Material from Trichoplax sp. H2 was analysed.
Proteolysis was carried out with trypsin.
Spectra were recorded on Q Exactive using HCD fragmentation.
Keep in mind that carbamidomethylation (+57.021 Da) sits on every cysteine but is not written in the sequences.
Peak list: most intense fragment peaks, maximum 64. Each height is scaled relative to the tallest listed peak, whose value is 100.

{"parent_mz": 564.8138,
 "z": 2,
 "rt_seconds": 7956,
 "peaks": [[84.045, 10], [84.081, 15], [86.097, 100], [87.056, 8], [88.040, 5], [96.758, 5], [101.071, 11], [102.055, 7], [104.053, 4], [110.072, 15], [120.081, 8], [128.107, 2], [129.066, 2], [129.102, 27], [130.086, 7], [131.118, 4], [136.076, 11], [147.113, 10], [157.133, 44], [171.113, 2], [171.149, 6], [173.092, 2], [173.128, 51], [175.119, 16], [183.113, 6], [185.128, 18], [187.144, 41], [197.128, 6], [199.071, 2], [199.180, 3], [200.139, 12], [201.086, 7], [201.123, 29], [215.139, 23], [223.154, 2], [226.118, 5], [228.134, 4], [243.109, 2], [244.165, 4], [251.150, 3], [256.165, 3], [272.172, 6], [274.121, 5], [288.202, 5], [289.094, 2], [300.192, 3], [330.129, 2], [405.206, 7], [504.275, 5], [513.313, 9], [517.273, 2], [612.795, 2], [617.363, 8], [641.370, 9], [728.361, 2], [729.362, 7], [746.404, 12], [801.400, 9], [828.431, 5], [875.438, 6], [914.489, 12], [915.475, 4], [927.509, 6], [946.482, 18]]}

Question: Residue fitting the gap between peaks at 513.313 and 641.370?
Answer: The observed gap, 128.057, agrees with the residue mass of glutamine (Q), 128.059.

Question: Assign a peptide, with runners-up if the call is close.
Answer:
#1 TILCQGALPR, firm

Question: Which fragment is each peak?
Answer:
84.045  Imm-Q-NH3
86.097  Imm-L/I
101.071  Imm-Q
175.119  y1
187.144  a2
197.128  b2-H2O
215.139  b2
272.172  y2
513.313  y5
641.370  y6
801.400  y7
914.489  y8
Further peaks fit a co-eluting peptide: AIAEELVTER, 2+, precursor 565.81. Ions: b2 185.128, b3 256.165, y3 405.206, y4 504.275, y5 617.363, y6 746.404, y8 946.482